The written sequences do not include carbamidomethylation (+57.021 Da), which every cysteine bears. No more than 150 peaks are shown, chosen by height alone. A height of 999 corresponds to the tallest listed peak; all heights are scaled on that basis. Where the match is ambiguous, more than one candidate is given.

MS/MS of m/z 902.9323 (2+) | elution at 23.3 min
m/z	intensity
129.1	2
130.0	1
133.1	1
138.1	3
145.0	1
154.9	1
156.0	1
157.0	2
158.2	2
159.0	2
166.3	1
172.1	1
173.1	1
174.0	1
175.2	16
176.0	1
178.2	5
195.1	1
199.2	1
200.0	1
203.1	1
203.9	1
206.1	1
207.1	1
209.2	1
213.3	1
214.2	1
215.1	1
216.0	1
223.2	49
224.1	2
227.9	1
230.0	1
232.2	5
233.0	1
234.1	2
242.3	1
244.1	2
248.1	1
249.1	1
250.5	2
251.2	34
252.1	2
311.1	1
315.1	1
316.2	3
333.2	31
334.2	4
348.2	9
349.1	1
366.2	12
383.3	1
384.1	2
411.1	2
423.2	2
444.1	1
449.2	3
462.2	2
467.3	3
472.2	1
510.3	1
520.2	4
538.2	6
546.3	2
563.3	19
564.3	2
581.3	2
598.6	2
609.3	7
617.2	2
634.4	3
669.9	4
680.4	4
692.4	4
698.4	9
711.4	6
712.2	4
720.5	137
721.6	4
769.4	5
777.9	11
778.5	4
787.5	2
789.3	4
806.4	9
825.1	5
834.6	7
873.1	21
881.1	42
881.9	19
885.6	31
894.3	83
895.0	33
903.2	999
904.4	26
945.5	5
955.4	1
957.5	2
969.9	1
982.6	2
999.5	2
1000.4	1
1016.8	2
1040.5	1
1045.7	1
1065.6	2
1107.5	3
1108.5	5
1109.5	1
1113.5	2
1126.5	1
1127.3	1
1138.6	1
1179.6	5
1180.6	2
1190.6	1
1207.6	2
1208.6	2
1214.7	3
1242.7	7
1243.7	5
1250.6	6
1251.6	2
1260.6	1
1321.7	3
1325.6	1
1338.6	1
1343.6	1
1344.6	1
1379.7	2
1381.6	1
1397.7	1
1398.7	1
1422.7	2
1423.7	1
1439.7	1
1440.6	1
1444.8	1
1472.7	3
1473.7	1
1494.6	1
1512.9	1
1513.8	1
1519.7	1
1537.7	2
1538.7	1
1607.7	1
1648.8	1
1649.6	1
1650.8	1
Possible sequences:
1) HIDTAAAYRNETETGR (prob. 0.99)
Modifications: none | Calculated monoisotopic mass: 1803.8500 Da | Precursor error: +0.0 ppm | Cleavages seen: 13 of 15 | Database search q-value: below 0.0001 | From protein: Aldo-keto reductase MSMEG_2408/MSMEI_2347 (MSMEG_2408, A0QV10) | Protein's organism: Mycolicibacterium smegmatis | Precursor neutral mass: 1803.850 Da | Residues whose order the peaks leave open: Y8-R9, T12-E13
Assignments:
mz,ion
175.2,y1
232.2,y2
333.2,y3
563.3,y5
692.4,y6
806.4,y7
669.9,y12++
720.5,y13++
777.9,y14++
834.6,y15++
251.2,b2
366.2,b3
467.3,b4
538.2,b5
609.3,b6
680.4,b7
1242.7,b11
1472.7,b13
316.2,y3-NH3
789.3,y7-NH3
945.5,y8-NH3
1108.5,y9-NH3
1179.6,y10-NH3
1250.6,y11-NH3
1321.7,y12-NH3
711.4,y13-H2O++
348.2,b3-H2O
449.2,b4-H2O
520.2,b5-H2O
223.2,a2
1214.7,a11
894.3,p-H2O++
564.3,y5 13C
1109.5,y9-NH3 13C
1180.6,y10-NH3 13C
1243.7,b11 13C
1251.6,y11-NH3 13C
1473.7,b13 13C

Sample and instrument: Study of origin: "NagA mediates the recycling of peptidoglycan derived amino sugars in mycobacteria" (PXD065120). The sample comes from Mycolicibacterium smegmatis. Sample conditions: material: whole cells; medium: Middlebrook 7H9; time: mid-exponential phase (OD600 0.8); genotype: nagA deletion mutant. Protein cleavage by trypsin. Instrument | Orbitrap Fusion. Fragments were measured at unit resolution, so match them within 0.5 m/z.